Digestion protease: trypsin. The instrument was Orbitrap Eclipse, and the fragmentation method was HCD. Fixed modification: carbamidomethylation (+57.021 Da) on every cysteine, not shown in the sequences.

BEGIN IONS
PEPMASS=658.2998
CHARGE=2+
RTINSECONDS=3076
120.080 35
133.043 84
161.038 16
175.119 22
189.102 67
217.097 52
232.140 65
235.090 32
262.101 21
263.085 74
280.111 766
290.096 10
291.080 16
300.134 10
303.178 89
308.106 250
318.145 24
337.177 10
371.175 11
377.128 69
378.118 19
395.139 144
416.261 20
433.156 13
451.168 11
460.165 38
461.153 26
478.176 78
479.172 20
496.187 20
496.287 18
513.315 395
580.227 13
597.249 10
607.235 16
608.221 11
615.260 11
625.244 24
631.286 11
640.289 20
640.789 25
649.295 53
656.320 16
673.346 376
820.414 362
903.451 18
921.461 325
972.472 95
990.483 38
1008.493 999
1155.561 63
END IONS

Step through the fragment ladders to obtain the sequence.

The precursor appears at m/z 658.2998 with charge 2+; its neutral mass is 1314.585 Da.

Take water plus a proton (19.018) as the start and read the y series from the C-terminus:
y1 175.119: +156.101 = R
y2 232.140: +57.021 = G
y3 303.178: +71.038 = A
y4 416.261: +113.083 = L/I
y5 513.315: +97.054 = P
y6 673.346: +160.031 = C(+57.02)
y7 820.414: +147.068 = F
y8 921.461: +101.047 = T
y9 1008.493: +87.032 = S
y10 1155.561: +147.068 = F
What is left from the last y ion to MH+: 160.03 = C(+57.02)

The b-ion series, read from the N-terminus, with a start of 1.007 (one proton):
b2 308.106: +307.099 = perhaps C(+57.02) + F (order unknown)
b3 395.139: +87.033 = S
b4 496.187: +101.048 = T

The peptide assignment is CFSTFCPIAGR, for which the calculated mass is 1314.585 Da. The mass differences alone cannot distinguish L from I.

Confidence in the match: 0.99
Assigned peaks: y1 (175.119), y2 (232.140), y3 (303.178), y4 (416.261), y5 (513.315), y6 (673.346), y6^2+ (337.177), y7 (820.414), y8 (921.461), y9 (1008.493), y10 (1155.561), b2 (308.106), b3 (395.139), b4 (496.187), y5-17 (496.287), y6-17 (656.320), y8-18 (903.451), y9-18 (990.483), b2-18 (290.096), b3-18 (377.128), b4-18 (478.176), b5-18 (625.244), a1 (133.043), a2 (280.111), prec-18^2+ (649.295), int. CPI (371.175), immonium F (120.080)